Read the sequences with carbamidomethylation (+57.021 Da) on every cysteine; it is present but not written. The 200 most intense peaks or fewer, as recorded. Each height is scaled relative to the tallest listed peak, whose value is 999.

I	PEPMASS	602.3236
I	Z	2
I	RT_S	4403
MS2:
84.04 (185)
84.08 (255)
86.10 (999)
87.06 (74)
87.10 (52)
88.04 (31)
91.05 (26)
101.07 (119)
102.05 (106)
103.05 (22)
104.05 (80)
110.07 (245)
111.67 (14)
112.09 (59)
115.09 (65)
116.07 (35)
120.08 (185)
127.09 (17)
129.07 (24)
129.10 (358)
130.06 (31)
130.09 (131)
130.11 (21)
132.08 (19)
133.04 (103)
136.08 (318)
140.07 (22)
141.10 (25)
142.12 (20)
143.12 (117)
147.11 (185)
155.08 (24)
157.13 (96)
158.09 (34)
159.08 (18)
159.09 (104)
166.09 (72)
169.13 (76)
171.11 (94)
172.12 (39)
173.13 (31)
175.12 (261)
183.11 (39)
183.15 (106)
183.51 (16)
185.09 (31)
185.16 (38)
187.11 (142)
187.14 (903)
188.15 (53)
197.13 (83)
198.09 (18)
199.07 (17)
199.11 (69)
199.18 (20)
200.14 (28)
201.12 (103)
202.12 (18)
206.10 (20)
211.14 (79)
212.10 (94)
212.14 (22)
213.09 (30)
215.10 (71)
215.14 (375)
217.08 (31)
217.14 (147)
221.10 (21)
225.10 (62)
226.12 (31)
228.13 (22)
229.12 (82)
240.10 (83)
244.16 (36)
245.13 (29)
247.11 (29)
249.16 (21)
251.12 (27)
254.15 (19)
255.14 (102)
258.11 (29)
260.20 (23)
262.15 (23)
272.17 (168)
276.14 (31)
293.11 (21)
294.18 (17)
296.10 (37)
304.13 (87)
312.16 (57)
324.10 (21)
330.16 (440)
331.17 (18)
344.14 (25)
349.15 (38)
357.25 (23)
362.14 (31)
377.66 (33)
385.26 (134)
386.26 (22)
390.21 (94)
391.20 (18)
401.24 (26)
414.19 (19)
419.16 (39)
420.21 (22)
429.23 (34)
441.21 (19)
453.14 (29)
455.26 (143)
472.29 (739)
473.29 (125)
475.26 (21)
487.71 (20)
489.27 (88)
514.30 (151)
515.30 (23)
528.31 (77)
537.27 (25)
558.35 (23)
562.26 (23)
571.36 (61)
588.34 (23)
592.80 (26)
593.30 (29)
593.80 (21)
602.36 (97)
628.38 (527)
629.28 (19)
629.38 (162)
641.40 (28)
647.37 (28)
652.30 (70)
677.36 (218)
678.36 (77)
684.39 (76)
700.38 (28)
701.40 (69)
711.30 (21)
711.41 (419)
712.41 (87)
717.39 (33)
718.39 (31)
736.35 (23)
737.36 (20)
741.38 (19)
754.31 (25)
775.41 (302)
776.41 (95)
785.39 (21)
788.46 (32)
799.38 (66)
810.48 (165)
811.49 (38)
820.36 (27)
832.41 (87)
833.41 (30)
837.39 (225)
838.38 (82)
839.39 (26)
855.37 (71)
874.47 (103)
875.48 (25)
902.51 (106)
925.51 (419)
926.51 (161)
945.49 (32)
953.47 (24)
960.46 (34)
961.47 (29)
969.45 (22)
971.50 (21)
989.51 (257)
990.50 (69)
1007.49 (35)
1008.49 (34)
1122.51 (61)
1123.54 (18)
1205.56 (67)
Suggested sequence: TLDVM[+15.9949]GVPISR [99%]
PTMs: oxidation on M5 | Elemental formula: C51H90N14O17S | Calculated mass: 1202.6329 Da | Precursor mass error: -0.2 ppm | Explained intensity: 52% | Backbone bonds with an ion: 8 of 10 | Protein: Proline dehydrogenase (MEDL_43624, A0A8S3TM52)
Peak identities:
86.10  imm. L/I
87.10  imm. L/I 13C
88.04  imm. D
104.05  imm. M
112.09  imm. R-17
158.09  y1-17
173.13  IS-28 internal
175.12  y1
183.11  IS-18 internal
183.15  PI-28 internal
187.11  DV-28 internal
187.14  a2
188.15  a2 13C
197.13  b2-18
201.12  IS internal
211.14  PI internal
215.10  DV internal
215.14  b2
229.12  LD internal
245.13  y2-17
254.15  GVP internal
262.15  y2
304.13  VM[+15.9949]G internal
312.16  b3-18
330.16  b3
331.17  b3 13C
362.14  DVM[+15.9949] internal
401.24  a4
419.16  DVM[+15.9949]G internal
429.23  b4
455.26  y4-17
472.29  y4
473.29  y4 13C
571.36  y5
628.38  y6
629.38  y6 13C
711.41  y7-64
712.41  y7-64 13C
775.41  y7
776.41  y7 13C
810.48  y8-64
811.49  y8-64 13C
874.47  y8
875.48  y8 13C
925.51  y9-64
926.51  y9-64 13C
971.50  y9-18
989.51  y9

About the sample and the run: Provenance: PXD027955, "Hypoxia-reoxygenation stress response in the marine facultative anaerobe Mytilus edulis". Sample species: Mytilus edulis. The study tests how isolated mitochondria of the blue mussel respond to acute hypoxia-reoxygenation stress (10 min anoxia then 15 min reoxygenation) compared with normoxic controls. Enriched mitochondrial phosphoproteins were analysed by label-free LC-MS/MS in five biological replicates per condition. Conditions of this sample: material: digestive gland mitochondria; extract: phosphoprotein enrichment; treatment: normoxic control. Digestion: trypsin. These spectra were measured on Q Exactive.